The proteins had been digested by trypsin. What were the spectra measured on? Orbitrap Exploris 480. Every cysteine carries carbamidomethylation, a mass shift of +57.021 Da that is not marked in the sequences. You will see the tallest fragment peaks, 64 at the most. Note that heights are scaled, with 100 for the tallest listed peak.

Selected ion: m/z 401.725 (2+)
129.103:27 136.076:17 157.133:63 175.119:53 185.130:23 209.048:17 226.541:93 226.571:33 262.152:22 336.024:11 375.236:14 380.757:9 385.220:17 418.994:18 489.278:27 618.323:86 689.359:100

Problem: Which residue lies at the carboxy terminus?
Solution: Arginine [R].

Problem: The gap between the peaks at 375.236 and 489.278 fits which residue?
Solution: Observed difference: 114.042. Matching residue: asparagine (N). Residue mass: 114.043.

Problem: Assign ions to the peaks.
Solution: {"y1 +R": 175.12, "y2 +S": 262.15, "y3 +I": 375.24, "y4 +N": 489.28, "y5 +E": 618.32, "y6 +A": 689.36, "b2 +LA": 185.13, "a2": 157.13}

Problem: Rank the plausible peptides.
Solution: LAENISR (confidence 0.99)

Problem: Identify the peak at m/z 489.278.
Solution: Identity of m/z 489.278: y4 - the last 4 residues (NISR), charge 1+.

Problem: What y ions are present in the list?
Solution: y1, y2, y3, y4, y5 and y6.

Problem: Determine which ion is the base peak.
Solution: m/z 689.359 is identified as y6, representing the last 6 residues (AENISR), charge 1+.

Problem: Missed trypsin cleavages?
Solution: None present.